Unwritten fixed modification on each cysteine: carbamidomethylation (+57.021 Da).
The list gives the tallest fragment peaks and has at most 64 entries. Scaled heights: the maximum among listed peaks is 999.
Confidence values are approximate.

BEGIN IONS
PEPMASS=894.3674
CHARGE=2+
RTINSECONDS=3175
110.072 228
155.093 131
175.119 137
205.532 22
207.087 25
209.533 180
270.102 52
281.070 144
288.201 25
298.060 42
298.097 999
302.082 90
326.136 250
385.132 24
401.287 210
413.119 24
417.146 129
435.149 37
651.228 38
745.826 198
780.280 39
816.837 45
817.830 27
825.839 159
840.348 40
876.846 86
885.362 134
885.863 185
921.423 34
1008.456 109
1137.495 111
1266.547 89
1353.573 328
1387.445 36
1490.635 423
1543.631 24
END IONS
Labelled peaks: 175.119: y(1)+, 288.201: y(2)+, 401.287: y(3)+, 921.423: y(7)+, 1008.456: y(8)+, 1137.495: y(9)+, 1266.547: y(10)+, 1353.573: y(11)+, 1490.635: y(12)+, 745.826: y(12)++, 825.839: y(13)++, 298.097: b(2)+, 435.149: b(3)+, 651.228: b(5)+, 780.280: b(6)+, 1387.445: b(11)+, 816.837: y(13)-H2O++, 417.146: b(3)-H2O+, 270.102: a(2)+, 885.362: prec-H2O++, 885.863: prec-NH3++, 385.132: internal CHS, 110.072: H immonium
Ranked matches: {"HCHSEESNMCDLLR": "99%"}
Mods: only the fixed ones
Chemical formula: C69H110N24O26S3
Monoisotopic mass: 1786.7185 Da
Precursor mass error: +1.0 ppm
Explained intensity: 78%
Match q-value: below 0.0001
Organism: Arabidopsis thaliana
Order not shown by the fragments: N8-D11

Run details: Source species: Arabidopsis thaliana. Recorded for this sample: strain: Columbia-0; genotype: wild type. Peptides were produced with trypsin as the protease. Tandem mass spectra were obtained on Q Exactive HF by means of HCD fragmentation.